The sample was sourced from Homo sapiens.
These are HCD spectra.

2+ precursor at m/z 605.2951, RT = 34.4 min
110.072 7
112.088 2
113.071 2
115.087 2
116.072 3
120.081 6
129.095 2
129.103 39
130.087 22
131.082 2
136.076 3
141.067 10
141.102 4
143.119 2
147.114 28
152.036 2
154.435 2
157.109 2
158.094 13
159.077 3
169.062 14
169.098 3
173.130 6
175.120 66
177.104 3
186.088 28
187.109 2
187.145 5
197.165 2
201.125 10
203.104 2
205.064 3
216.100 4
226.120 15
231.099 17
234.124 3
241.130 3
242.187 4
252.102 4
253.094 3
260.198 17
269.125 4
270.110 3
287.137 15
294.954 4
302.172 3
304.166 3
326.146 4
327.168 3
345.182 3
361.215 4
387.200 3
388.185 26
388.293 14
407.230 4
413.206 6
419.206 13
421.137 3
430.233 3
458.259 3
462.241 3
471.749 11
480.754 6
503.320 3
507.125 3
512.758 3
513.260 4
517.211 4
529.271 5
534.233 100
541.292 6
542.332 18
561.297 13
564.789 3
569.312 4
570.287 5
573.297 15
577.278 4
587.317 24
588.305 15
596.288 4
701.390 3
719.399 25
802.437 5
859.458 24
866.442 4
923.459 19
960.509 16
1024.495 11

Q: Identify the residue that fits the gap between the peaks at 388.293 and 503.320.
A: The step is 115.027; aspartate (D) has residue mass 115.027 and matches it.

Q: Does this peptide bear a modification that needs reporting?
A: Yes. The peptide carries the following: oxidation on M5.

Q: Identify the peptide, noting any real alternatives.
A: ANTGM[Oxidation]DTDKIK
Reliability: 99%

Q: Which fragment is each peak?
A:
129.103,y1-18
130.087,y1-17
147.114,y1
158.094,a2
169.062,b2-17
186.088,b2
242.187,y2-18
260.198,y2
269.125,b3-18
270.110,b3-17
287.137,b3
326.146,b4-18
327.168,int(TDK-18)
345.182,int(TDK)
388.293,y3
480.754,y9-64^2
503.320,y4
512.758,y9^2
573.297,parent-64^2
596.288,parent-18^2
701.390,y6-18
719.399,y6
802.437,y7-64
859.458,y8-64
866.442,y7
923.459,y8
960.509,y9-64
1024.495,y9